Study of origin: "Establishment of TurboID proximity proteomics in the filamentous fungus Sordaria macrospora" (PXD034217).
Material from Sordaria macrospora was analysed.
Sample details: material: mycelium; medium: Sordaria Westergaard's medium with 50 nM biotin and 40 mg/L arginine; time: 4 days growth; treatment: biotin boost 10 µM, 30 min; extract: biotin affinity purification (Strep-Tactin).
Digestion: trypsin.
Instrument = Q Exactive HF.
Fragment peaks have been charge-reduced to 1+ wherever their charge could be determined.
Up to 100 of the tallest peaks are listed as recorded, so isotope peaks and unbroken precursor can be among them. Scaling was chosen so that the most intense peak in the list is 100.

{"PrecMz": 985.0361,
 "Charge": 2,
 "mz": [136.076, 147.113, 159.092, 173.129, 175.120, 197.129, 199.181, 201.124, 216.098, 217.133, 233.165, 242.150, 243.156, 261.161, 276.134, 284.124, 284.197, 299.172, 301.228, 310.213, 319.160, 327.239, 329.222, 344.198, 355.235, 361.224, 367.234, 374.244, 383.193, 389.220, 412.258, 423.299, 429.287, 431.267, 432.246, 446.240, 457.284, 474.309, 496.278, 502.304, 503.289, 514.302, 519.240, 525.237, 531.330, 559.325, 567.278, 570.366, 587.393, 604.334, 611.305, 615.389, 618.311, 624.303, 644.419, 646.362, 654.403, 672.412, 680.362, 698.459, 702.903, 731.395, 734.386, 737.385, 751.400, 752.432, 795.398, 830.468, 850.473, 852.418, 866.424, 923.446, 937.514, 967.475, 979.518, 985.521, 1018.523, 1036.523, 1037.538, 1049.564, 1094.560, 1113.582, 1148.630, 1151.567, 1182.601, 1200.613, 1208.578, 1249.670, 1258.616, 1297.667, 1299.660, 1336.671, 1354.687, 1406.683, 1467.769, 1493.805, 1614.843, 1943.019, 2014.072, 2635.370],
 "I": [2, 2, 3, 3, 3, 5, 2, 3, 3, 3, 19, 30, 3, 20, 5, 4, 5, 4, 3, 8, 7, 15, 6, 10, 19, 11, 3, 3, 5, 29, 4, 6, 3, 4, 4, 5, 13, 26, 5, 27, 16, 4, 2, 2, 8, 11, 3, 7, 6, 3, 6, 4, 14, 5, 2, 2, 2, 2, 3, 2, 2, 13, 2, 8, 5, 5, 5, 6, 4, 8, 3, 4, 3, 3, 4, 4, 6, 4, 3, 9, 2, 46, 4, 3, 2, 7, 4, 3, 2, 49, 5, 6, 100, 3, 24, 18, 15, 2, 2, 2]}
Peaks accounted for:
y1	147.113
int IF-CO	233.165
b3	242.150
b3 iso1	243.156
int IF	261.161
int PE[+57.0215]	284.124
int GLI	284.197
y3	319.160
a4	327.239
b4	355.235
int LIF	374.244
int PE[+57.0215]V	383.193
int GLIF	431.267
y4	432.246
a5	474.309
int PE[+57.0215]VI	496.278
b5	502.304
y5	503.289
int PSPE[+57.0215]V	567.278
a6	587.393
int PE[+57.0215]VID	611.305
b6	615.389
y6	618.311
a7	644.419
b7-H2O	654.403
b7	672.412
int PSPE[+57.0215]VI	680.362
y7	731.395
y14^2	734.386
y8	830.468
y10	1113.582
y11-H2O	1182.601
y11	1200.613
y12	1297.667
y13-H2O	1336.671
y13	1354.687
y14	1467.769
y15	1614.843
Match: AGLIFIGPSPE[+57.0215]VIDALGDK (fair, 75%); or anything else (speculative, 25%)
Precursor neutral mass: 1968.058 Da